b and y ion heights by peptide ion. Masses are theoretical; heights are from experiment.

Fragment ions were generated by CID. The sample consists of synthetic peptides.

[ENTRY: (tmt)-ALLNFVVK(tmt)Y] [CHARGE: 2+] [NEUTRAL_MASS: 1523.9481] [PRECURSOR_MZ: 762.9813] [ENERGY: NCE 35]
          mz       I(rel)          Ion
--------------------------------------
     301.207           18           b1
     414.291           28           b2
     499.797            4         y6²⁺
     527.375           23           b3
     539.339           24           y2
     556.339            2         y7²⁺
     638.407           25           y3
     641.418           29           b4
     672.444          100         b8²⁺
     737.476           22           y4
     788.487           17           b5
     884.544           24           y5
     887.555           23           b6
     986.624           17           b7
     998.587           39           y6
    1111.671           23           y7
    1224.755           12           y8

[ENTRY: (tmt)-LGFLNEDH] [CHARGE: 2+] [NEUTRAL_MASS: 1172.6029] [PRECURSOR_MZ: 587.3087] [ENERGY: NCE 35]
          mz       I(rel)          Ion
--------------------------------------
     271.104           20           y2
     343.254            6           b1
     400.146            7           y3
     514.189            8           y4
     547.344           17           b3
     627.273            4           y5
     660.428           18           b4
     774.342           18           y6
     831.363            7           y7
     903.514           44           b6
    1018.541          100           b7

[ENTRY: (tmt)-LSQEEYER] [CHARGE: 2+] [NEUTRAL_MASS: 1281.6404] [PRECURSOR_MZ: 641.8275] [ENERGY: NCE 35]
          mz       I(rel)          Ion
--------------------------------------
     298.637            1         y4²⁺
     304.162            4           y2
     343.254            1           b1
     363.159            2         y5²⁺
     427.188            2         y6²⁺
     430.286           15           b2
     467.225           67           y3
     470.704            4         y7²⁺
     558.345           29           b3
     596.267           45           y4
     687.387           59           b4
     725.310           10           y5
     816.430          100           b5
     853.369           15           y6
     940.401            2           y7
     979.493           34           b6
    1108.536           60           b7

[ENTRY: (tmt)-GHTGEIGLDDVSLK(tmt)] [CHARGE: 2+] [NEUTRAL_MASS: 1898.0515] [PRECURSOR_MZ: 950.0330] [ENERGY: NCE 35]
          mz       I(rel)          Ion
--------------------------------------
     287.192            1           b1
     376.276           29           y1
     424.251            9           b2
     441.238            2         b7²⁺
     489.360           13           y2
     497.780            2         b8²⁺
     509.803            1         y7²⁺
     525.298            7           b3
     555.293            3         b9²⁺
     576.392           22           y3
     582.320            4           b4
     612.807            4        b10²⁺
     662.341            1        b11²⁺
     675.460          100           y4
     687.888            2        y11²⁺
     711.362           64           b5
     762.399            3        b13²⁺
     790.487           66           y5
     806.941           16        y13²⁺
     824.446           26           b6
     881.468           14           b7
     905.514           17           y6
     994.552           13           b8
    1018.598            5           y7
    1075.620           43           y8
    1109.579           75           b9
    1188.704           23           y9
    1224.606           84          b10
    1317.746            4          y10
    1323.674           11          b11
    1374.768           17          y11
    1410.706            7          b12
    1475.815           16          y12
    1523.790            6          b13
    1612.874            2          y13

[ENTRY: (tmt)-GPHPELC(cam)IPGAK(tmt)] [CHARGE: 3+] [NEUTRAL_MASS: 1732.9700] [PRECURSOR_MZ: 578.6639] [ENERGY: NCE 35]
          mz       I(rel)          Ion
--------------------------------------
     301.197           16         y4²⁺
     357.739            1         y5²⁺
     374.203            8         b5²⁺
     376.276            4           y1
     430.745           16         b6²⁺
     447.313            3           y2
     504.334            8           y3
     510.760           63         b7²⁺
     521.303           36           b3
     558.818            1         y8²⁺
     567.302           72         b8²⁺
     601.387          100           y4
     607.344            8         y9²⁺
     615.829            2         b9²⁺
     644.339            1        b10²⁺
     679.858            2        b11²⁺
     714.471            4           y5
     747.399            2           b5
     860.483            2           b6
     874.502            3           y6
     987.586            1           y7
    1020.513            1           b7
    1133.598            7           b8

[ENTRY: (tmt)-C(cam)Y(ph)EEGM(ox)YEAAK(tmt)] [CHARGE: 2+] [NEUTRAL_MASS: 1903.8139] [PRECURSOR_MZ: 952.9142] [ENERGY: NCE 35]
          mz       I(rel)          Ion
--------------------------------------
     376.276          100           y1
     390.201            5           b1
     447.313           26           y2
     518.350           41           y3
     572.281            2         y8²⁺
     633.231           12           b2
     647.393           18           y4
     758.317            3        y10²⁺
     762.273           34           b3
     810.456           21           y5
     891.316           63           b4
    1014.513           26           y7
    1095.373           11           b6
    1143.555           12           y8
    1258.436            6           b7
    1272.598            5           y9
    1387.479           24           b8
    1458.516           13           b9
    1515.628            5          y10
    1529.553           26          b10

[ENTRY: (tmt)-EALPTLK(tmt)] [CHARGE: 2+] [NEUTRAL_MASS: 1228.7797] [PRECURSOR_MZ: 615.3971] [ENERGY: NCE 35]
          mz       I(rel)          Ion
--------------------------------------
     359.213           18           b1
     376.276           15           y1
     430.250           41           b2
     489.360            7           y2
     543.334           67           b3
     590.407            4           y3
     640.387            1           b4
     687.460          100           y4
     741.434            4           b5
     800.544           14           y5
     854.518            5           b6
     871.581           16           y6

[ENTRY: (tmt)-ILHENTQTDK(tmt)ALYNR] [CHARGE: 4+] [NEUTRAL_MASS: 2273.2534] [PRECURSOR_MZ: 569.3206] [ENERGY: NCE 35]
          mz       I(rel)          Ion
--------------------------------------
     175.119            3           y1
     226.616            2         y3²⁺
     283.158           13         y4²⁺
     289.162            3           y2
     297.202           48         b3²⁺
     343.254           23           b1
     361.724           57         b4²⁺
     370.215            2         y7³⁺
     418.745           76         b5²⁺
     446.584            5         y9³⁺
     452.225           23           y3
     456.338           87           b2
     469.269           15         b6²⁺
     480.267            1        y10³⁺
     497.306           88         y6²⁺
     518.281            3        y11³⁺
     533.298           12         b7²⁺
     546.979           19        b10³⁺
     554.819           27         y7²⁺
     561.295            9        y12³⁺
     570.658            3        b11³⁺
     583.822            5         b8²⁺
     593.397           62           b3
     605.343           74         y8²⁺
     608.352           18        b12³⁺
     636.346           15           y5
     641.335            8         b9²⁺
     644.676            1        y14³⁺
     662.707            6        b13³⁺
     669.372           41         y9²⁺
     700.721           13        b14³⁺
     719.896          100        y10²⁺
     722.440           14           b4
     776.918           70        y11²⁺
     819.964            2        b10²⁺
     836.483            6           b5
     841.439           46        y12²⁺
     937.530            2           b6
     993.604            1           y6

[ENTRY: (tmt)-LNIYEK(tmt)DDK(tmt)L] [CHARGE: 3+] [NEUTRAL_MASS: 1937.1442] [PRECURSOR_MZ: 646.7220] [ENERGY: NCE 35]
          mz       I(rel)          Ion
--------------------------------------
     343.254           12           b1
     360.210            1         y4²⁺
     457.297           14           b2
     489.360           81           y2
     538.839           41         y5²⁺
     570.381           11           b3
     603.361           34         y6²⁺
     604.387           38           y3
     610.376           14         b6²⁺
     667.890           78         b7²⁺
     684.892           26         y7²⁺
     719.414            8           y4
     725.403          100         b8²⁺
     733.445            9           b4
     741.434           15         y8²⁺
     798.456           53         y9²⁺
     862.487           17           b5
    1076.672            2           y5
    1205.714            1           y6
    1334.772            1           b7
    1368.777            1           y7
    1449.799            1           b8

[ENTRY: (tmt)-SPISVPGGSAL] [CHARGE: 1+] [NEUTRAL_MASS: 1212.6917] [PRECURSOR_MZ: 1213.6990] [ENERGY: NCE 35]
          mz       I(rel)          Ion
--------------------------------------
     501.267           20           y6
     527.339           16           b3
     600.335            2           y7
     614.371           52           b4
     713.440          100           b5
     810.492            2           b6
     867.514            4           b7
     897.504           16          y10
     924.535            7           b8
    1011.567           13           b9
    1082.604           19          b10

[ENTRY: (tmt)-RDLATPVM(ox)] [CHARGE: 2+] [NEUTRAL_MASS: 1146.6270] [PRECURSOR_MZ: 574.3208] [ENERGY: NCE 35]
          mz       I(rel)          Ion
--------------------------------------
     166.053            5           y1
     265.122            3           y2
     343.213            2         b4²⁺
     362.174           40           y3
     386.271            3           b1
     393.737           15         b5²⁺
     442.264           14         b6²⁺
     463.222            9           y4
     491.798          100         b7²⁺
     501.298           65           b2
     614.382            5           b3
     647.343           11           y6
     685.419           12           b4
     786.467           34           b5
     982.588           23           b7

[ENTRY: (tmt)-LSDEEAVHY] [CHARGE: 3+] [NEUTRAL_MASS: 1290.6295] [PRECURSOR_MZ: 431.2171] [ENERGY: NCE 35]
          mz       I(rel)          Ion
--------------------------------------
     182.081           19           y1
     245.126           18         y4²⁺
     309.648            3         y5²⁺
     319.140           23           y2
     343.254            2           b1
     374.169            8         y6²⁺
     418.208           32           y3
     430.286            1           b2
     489.246          100           y4
     545.313           17           b3
     555.785           26         b8²⁺
     618.288           74           y5
     674.356           16           b4
     747.331            3           y6
     803.398            2           b5
     862.358            2           y7

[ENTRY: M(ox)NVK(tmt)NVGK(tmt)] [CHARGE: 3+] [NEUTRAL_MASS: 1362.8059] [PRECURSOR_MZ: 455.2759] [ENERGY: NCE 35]
          mz       I(rel)          Ion
--------------------------------------
     217.152            1         y2²⁺
     262.086            3           b2
     359.710           13         b4²⁺
     361.154            8           b3
     376.276           10           y1
     416.731           30         b5²⁺
     433.297          100           y2
     466.265           87         b6²⁺
     494.776            4         b7²⁺
     502.337           21         y5²⁺
     532.366            9           y3
     551.871            5         y6²⁺
     608.893            5         y7²⁺
     646.409            9           y4
     718.412            1           b4